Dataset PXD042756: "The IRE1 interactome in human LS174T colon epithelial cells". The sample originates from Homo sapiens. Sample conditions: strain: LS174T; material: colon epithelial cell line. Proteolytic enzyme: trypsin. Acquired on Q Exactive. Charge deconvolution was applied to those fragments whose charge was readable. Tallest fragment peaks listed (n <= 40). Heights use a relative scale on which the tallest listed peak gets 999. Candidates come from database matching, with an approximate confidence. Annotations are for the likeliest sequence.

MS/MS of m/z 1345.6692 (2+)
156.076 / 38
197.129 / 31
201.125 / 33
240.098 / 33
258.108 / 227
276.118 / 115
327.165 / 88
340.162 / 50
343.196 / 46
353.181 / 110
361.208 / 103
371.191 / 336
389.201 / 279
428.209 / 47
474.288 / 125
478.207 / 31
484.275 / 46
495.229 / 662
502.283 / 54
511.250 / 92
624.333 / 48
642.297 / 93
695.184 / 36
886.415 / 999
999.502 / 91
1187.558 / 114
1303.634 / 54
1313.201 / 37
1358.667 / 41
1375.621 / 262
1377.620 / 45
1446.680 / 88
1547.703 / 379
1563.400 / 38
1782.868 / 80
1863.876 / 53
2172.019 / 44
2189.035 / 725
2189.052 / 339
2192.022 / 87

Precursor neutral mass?
That works out to 2689.324 Da: (m/z − 1.00728) × 2.

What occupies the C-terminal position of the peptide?
Histidine (H).

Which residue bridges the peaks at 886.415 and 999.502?
Spacing 113.087 -> leucine or isoleucine (L/I), residue mass 113.084.

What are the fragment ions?
156.076 → y1+
495.229 → y4+
642.297 → y5+
886.415 → y7+
999.502 → y8+
1187.558 → y10+
1375.621 → y12+
1547.703 → y14+
2189.052 → y20+
276.118 → b3+
389.201 → b4+
502.283 → b5+
478.207 → y4-NH3+
2172.019 → y20-NH3+
258.108 → b3-H2O+
371.191 → b4-H2O+
484.275 → b5-H2O+
361.208 → a4+
474.288 → a5+
327.165 → internal PTQ
340.162 → internal PNQ
343.196 → internal ITAG
428.209 → internal PTQT

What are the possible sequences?
TSSLIPTQTTITAGMGMLPFFPNQH
Conf.: secure
Other possibilities: n/a

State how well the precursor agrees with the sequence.
Compared with the calculated m/z (1345.6695), the error amounts to -0.2 ppm.

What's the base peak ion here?
Peak at m/z 886.415, assigned y7+: the last 7 residues (PFFPNQH), charge 1+.

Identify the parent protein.
Ribonucleoprotein PTB-binding 2 (RAVER2, Q9HCJ3), residues 471 to 495.